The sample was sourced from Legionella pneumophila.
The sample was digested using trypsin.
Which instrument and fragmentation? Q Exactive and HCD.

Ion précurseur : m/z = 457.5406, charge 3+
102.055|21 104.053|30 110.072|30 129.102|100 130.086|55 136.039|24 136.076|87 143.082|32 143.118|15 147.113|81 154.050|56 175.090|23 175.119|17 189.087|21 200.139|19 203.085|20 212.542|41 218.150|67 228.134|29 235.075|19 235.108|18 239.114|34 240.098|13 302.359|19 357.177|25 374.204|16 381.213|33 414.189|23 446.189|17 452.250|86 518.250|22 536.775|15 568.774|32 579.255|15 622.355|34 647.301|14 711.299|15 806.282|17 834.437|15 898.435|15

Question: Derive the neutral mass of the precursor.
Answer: It is 1369.600 Da, since (m/z − 1.00728) × 3 gives that value.

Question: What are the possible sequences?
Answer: SM(ox)THEM(ox)GIAYAK
Estimated confidence: 99%

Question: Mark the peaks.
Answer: 102.055: imm(E), 104.053: imm(M), 110.072: imm(H), 129.102: y1-H2O+, 130.086: y1-NH3+, 136.076: imm(Y), 147.113: y1+, 200.139: y2-H2O+, 218.150: y2+, 235.075: b2+, 235.108: internal AY, 239.114: internal TH, 381.213: y3+, 452.250: y4+, 518.250: y9++, 536.775: y10-CH4SO++, 568.774: y10++, 622.355: y6+, 806.282: b7+, 834.437: y8-CH4SO+, 898.435: y8+

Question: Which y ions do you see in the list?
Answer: y1, y2, y3, y4, y6, y8, y9 and y10.